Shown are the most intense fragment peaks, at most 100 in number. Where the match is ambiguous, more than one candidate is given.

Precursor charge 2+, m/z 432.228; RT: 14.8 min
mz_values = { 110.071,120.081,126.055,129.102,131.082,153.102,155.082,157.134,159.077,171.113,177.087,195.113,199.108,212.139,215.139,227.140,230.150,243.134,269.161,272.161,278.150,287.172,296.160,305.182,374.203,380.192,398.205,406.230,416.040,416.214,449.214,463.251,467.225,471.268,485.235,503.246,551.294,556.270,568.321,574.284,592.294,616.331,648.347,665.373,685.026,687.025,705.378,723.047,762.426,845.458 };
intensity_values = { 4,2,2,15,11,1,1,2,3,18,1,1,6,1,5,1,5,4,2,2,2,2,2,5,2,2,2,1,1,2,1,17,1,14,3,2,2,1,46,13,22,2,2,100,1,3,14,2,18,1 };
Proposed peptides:
* SAIEGTKSA 99%
Mods: none; Intensity explained: 26%; Bond coverage: 6 of 8; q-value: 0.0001; Source protein: Caldesmon (CALD1, Q05682); Location: 684-692; Protein's organism: Homo sapiens; Order taken from the database: S1-A2, S8-A9
Peak labels: y6 = 592.294, y5 = 463.251, y7 = 705.378, y6-H2O = 574.284, a2 = 131.082, y3 = 305.182, b2 = 159.077, b3 = 272.161, y3-H2O = 287.172, internal GTKS = 374.203, internal EGTK = 416.214, y4 = 406.230, y2 = 177.087

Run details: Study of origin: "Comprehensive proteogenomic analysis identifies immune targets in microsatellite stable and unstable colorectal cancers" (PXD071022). The sample under study is from Homo sapiens. Conditions of this sample: material: primary tumor tissue (colon); clinical group: colorectal adenocarcinoma; extract: HLA class I peptides (W6/32 immunoprecipitation). The peptides were analyzed without enzymatic digestion. Acquisition was done on Orbitrap Ascend.